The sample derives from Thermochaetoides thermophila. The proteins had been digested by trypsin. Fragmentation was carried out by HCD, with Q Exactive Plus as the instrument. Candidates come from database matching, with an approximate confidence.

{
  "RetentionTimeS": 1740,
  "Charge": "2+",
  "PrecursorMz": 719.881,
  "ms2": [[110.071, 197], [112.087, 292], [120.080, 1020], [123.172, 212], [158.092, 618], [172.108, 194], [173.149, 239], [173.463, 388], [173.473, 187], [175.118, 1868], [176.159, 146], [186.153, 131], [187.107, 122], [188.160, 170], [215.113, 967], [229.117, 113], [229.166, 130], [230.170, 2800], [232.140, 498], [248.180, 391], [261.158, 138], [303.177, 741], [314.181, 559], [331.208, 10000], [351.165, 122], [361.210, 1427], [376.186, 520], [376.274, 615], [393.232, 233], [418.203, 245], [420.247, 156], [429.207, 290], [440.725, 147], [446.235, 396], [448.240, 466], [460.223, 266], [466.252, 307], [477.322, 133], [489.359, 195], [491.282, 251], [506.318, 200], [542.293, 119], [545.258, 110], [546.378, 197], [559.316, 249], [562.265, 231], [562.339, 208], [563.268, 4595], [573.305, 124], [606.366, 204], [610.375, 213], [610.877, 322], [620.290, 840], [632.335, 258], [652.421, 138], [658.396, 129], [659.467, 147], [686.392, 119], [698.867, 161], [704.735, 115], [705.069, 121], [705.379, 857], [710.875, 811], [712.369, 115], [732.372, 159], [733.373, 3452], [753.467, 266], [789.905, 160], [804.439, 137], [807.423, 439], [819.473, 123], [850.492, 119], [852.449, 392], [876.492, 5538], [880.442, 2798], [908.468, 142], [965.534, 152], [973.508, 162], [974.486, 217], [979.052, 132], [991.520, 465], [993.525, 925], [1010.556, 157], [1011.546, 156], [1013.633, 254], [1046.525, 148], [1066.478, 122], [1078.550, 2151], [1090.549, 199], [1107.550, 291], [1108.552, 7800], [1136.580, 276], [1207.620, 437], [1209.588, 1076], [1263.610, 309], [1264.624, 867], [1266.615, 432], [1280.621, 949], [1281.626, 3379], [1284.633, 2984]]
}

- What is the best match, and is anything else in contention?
  [TMT6plex]-MSDGLFLDVGR
Conf.: near certain

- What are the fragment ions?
  112.087 imm R-NH3; 120.080 imm F; 158.092 y1-NH3; 175.118 y1; 215.113 y2-NH3; 229.117 internal LD; 230.170 intact tag; 232.140 y2; 261.158 internal LF; 314.181 y3-NH3; 331.208 y3; 361.210 b1; 376.186 internal FLD; 420.247 a2; 429.207 y4-NH3; 446.235 y4; 448.240 b2; 542.293 y5-NH3; 545.258 b3-H2O; 559.316 y5; 563.268 b3; 620.290 b4; 705.379 a5; 710.875 precursor-H2O²⁺; 733.373 b5; 819.473 y7; 852.449 a6; 876.492 y8; 880.442 b6; 965.534 a7; 973.508 y9-H2O; 974.486 y9-NH3; 991.520 y9; 993.525 b7; 1078.550 y10; 1090.549 b8-H2O; 1108.552 b8; 1207.620 b9